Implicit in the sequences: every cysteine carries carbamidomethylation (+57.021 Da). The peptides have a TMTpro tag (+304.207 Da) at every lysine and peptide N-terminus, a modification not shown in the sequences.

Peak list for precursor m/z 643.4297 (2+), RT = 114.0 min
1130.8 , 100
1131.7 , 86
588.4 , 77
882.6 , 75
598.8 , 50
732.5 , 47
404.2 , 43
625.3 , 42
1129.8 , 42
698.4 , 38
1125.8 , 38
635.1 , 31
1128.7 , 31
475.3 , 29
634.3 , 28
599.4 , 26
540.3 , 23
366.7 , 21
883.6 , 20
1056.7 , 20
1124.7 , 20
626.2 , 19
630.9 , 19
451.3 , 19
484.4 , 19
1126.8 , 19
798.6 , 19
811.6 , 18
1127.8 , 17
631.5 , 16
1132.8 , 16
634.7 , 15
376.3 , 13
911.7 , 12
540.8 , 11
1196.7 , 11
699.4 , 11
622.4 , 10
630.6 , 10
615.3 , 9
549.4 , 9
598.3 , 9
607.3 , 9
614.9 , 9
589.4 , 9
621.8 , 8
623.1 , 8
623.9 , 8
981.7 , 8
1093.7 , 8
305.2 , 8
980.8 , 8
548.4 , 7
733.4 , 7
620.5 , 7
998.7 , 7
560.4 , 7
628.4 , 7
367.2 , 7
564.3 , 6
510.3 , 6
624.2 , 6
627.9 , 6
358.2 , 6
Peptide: VAIPLLSIR
Confidence: 0.99
Modifications: only the fixed ones; Formula: C54[13C]7H109N13[15N]2O14; Theoretical neutral mass: 1284.8454 Da; Mass error: -0.4 ppm; Matched intensity: 31%; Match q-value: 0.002; From protein: Multiple C2 and transmembrane domain-containing protein 2 (MCTP2, Q6DN12); Species: Homo sapiens; Stretches of unproven order: P4-L5, I8-R9
Fragment annotation: 588.4 is b3; 882.6 is y8; 404.2 is b1; 698.4 is y6; 475.3 is b2; 634.3 is parent-H2O 2+; 883.6 is y8 isotope; 798.6 is b5; 811.6 is y7; 376.3 is a1; 911.7 is b6; 699.4 is y6 isotope; 589.4 is b3 isotope; 1093.7 is b8-H2O; 998.7 is b7; 560.4 is a3; 358.2 is y3-NH3

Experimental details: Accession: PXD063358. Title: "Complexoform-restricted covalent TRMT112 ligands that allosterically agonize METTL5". Sample species: Homo sapiens. The sample: strain: Ramos; material: cells; extract: streptavidin enrichment of probe-labelled proteins (protein-directed ABPP); method: TMT multiplex, MS3, Orbitrap; multiplexed conditions: DMSO or competitors FWG-1A, FWG-1B, FWG-2A, FWG-2B (50 µM, 3 h) followed by alkyne probes FWG-3A, FWG-3B, FWG-4A, FWG-4B (10 µM, 1 h); fraction: 01. The proteins underwent trypsin digestion. How were the ions fragmented? By CID. Fragment masses are of low resolution, good to about 0.5 m/z.